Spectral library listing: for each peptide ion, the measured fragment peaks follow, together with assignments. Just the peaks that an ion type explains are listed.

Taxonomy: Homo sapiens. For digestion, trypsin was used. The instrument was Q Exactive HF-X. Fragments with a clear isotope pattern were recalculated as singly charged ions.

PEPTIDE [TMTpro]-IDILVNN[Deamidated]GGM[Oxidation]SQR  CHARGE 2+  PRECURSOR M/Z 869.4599
```text
mz: 1087.634, i: 10, ion: b7;
mz: 1028.514, i: 7, ion: y10-CH4SO;
mz: 915.427, i: 3, ion: y9-CH4SO;
mz: 858.563, i: 6, ion: b5;
mz: 816.361, i: 6, ion: y8-CH4SO;
mz: 766.317, i: 3, ion: y7;
mz: 759.495, i: 20, ion: b4;
mz: 702.318, i: 13, ion: y7-CH4SO;
mz: 651.288, i: 19, ion: y6;
mz: 646.411, i: 18, ion: b3;
mz: 618.416, i: 3, ion: a3;
mz: 587.290, i: 100, ion: y6-CH4SO;
mz: 533.327, i: 34, ion: b2;
mz: 418.299, i: 16, ion: b1;
mz: 390.304, i: 10, ion: a1;
mz: 390.210, i: 6, ion: y3;
mz: 373.184, i: 4, ion: y3-NH3;
mz: 305.214, i: 21, ion: whole tag;
mz: 303.178, i: 7, ion: y2;
mz: 175.119, i: 16, ion: y1
```
Posterior probability: 0.99

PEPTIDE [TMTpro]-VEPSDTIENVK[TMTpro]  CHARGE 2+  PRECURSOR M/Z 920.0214
```text
mz: 1435.759, i: 12, ion: y10;
mz: 1417.749, i: 10, ion: y10-H2O;
mz: 1388.728, i: 21, ion: b10;
mz: 1360.730, i: 6, ion: a10;
mz: 1306.720, i: 46, ion: y9;
mz: 1289.656, i: 22, ion: b9;
mz: 1261.666, i: 4, ion: a9;
mz: 1175.613, i: 20, ion: b8;
mz: 1122.631, i: 4, ion: y7;
mz: 1046.571, i: 14, ion: b7;
mz: 1028.559, i: 8, ion: b7-H2O;
mz: 1018.575, i: 5, ion: a7;
mz: 1007.607, i: 21, ion: y6;
mz: 933.486, i: 22, ion: b6;
mz: 915.478, i: 8, ion: b6-H2O;
mz: 906.560, i: 10, ion: y5;
mz: 832.440, i: 41, ion: b5;
mz: 793.475, i: 32, ion: y4;
mz: 775.465, i: 5, ion: y4-H2O;
mz: 717.413, i: 6, ion: b4;
mz: 664.433, i: 34, ion: y3;
mz: 643.293, i: 8, ion: int(PSDTIE);
mz: 630.382, i: 6, ion: b3;
mz: 550.390, i: 26, ion: y2;
mz: 533.327, i: 100, ion: b2;
mz: 505.332, i: 14, ion: a2;
mz: 451.321, i: 94, ion: y1;
mz: 404.283, i: 85, ion: b1;
mz: 401.168, i: 6, ion: int(PSDT);
mz: 376.288, i: 37, ion: a1;
mz: 305.214, i: 41, ion: whole tag
```
Posterior probability: 0.99

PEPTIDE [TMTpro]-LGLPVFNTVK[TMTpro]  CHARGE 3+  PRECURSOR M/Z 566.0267
```text
mz: 931.594, i: 4, ion: b6;
mz: 912.549, i: 2, ion: y5;
mz: 903.601, i: 2, ion: a6;
mz: 895.523, i: 2, ion: y5-NH3;
mz: 894.537, i: 1, ion: y5-H2O;
mz: 784.526, i: 35, ion: b5;
mz: 765.479, i: 5, ion: y4;
mz: 756.531, i: 8, ion: a5;
mz: 748.453, i: 4, ion: y4-NH3;
mz: 747.470, i: 3, ion: y4-H2O;
mz: 685.458, i: 13, ion: b4;
mz: 651.436, i: 9, ion: y3;
mz: 588.405, i: 100, ion: b3;
mz: 560.410, i: 15, ion: a3;
mz: 550.389, i: 23, ion: y2;
mz: 475.320, i: 32, ion: b2;
mz: 458.239, i: 2, ion: int(PVFN);
mz: 451.320, i: 57, ion: y1;
mz: 418.299, i: 10, ion: b1;
mz: 390.304, i: 3, ion: a1;
mz: 374.730, i: 1, ion: y4-NH3 2+;
mz: 374.239, i: 1, ion: y4-H2O 2+;
mz: 363.166, i: 3, ion: int(FNT);
mz: 345.156, i: 5, ion: int(FNT-H2O);
mz: 305.214, i: 9, ion: whole tag;
mz: 262.119, i: 7, ion: int(FN);
mz: 216.098, i: 5, ion: int(NT);
mz: 198.087, i: 5, ion: int(NT-H2O);
mz: 197.129, i: 8, ion: int(PV);
mz: 188.103, i: 2, ion: int(NT-CO);
mz: 169.134, i: 11, ion: int(PV-CO);
mz: 120.081, i: 51, ion: imm(F)
```
Posterior probability: 0.99

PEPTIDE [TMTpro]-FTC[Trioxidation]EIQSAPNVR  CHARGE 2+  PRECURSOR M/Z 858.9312
```text
mz: 1013.538, i: 48, ion: y9;
mz: 996.513, i: 5, ion: y9-NH3;
mz: 995.527, i: 6, ion: y9-H2O;
mz: 884.495, i: 55, ion: y8;
mz: 867.469, i: 3, ion: y8-NH3;
mz: 833.368, i: 17, ion: b4;
mz: 805.373, i: 5, ion: a4;
mz: 771.411, i: 75, ion: y7;
mz: 754.384, i: 13, ion: y7-NH3;
mz: 704.325, i: 10, ion: b3;
mz: 686.314, i: 2, ion: b3-H2O;
mz: 643.352, i: 65, ion: y6;
mz: 626.324, i: 2, ion: y6-NH3;
mz: 625.341, i: 3, ion: y6-H2O;
mz: 556.320, i: 39, ion: y5;
mz: 553.331, i: 56, ion: b2;
mz: 539.293, i: 5, ion: y5-NH3;
mz: 535.320, i: 6, ion: b2-H2O;
mz: 525.336, i: 5, ion: a2;
mz: 485.283, i: 100, ion: y4;
mz: 468.257, i: 30, ion: y4-NH3;
mz: 452.283, i: 70, ion: b1;
mz: 424.288, i: 18, ion: a1;
mz: 388.230, i: 4, ion: y3;
mz: 382.209, i: 2, ion: int(APNV);
mz: 371.204, i: 6, ion: y3-NH3;
mz: 311.171, i: 10, ion: int(PNV);
mz: 305.214, i: 13, ion: whole tag;
mz: 274.187, i: 8, ion: y2;
mz: 257.161, i: 4, ion: y2-NH3;
mz: 214.118, i: 2, ion: int(NV);
mz: 212.103, i: 12, ion: int(PN);
mz: 186.124, i: 2, ion: int(NV-CO);
mz: 175.119, i: 29, ion: y1;
mz: 158.092, i: 3, ion: y1-NH3;
mz: 112.087, i: 2, ion: imm(R-NH3)
```
Posterior probability: 0.90

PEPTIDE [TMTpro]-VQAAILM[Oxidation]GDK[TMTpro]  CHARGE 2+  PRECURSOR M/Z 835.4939
```text
mz: 1202.708, i: 17, ion: y9-CH4SO;
mz: 1074.649, i: 14, ion: y8-CH4SO;
mz: 1003.611, i: 19, ion: y7-CH4SO;
mz: 983.624, i: 11, ion: b7-CH4SO;
mz: 932.574, i: 7, ion: y6-CH4SO;
mz: 900.584, i: 12, ion: b6;
mz: 883.488, i: 12, ion: y5;
mz: 819.492, i: 32, ion: y5-CH4SO;
mz: 787.500, i: 73, ion: b5;
mz: 759.506, i: 7, ion: a5;
mz: 706.406, i: 40, ion: y4-CH4SO;
mz: 674.417, i: 77, ion: b4;
mz: 646.422, i: 7, ion: a4;
mz: 623.369, i: 30, ion: y3;
mz: 603.379, i: 45, ion: b3;
mz: 575.387, i: 6, ion: a3;
mz: 566.346, i: 6, ion: y2;
mz: 532.342, i: 45, ion: b2;
mz: 451.320, i: 100, ion: y1;
mz: 404.283, i: 66, ion: b1;
mz: 376.288, i: 40, ion: a1;
mz: 305.214, i: 71, ion: whole tag
```
Posterior probability: 0.99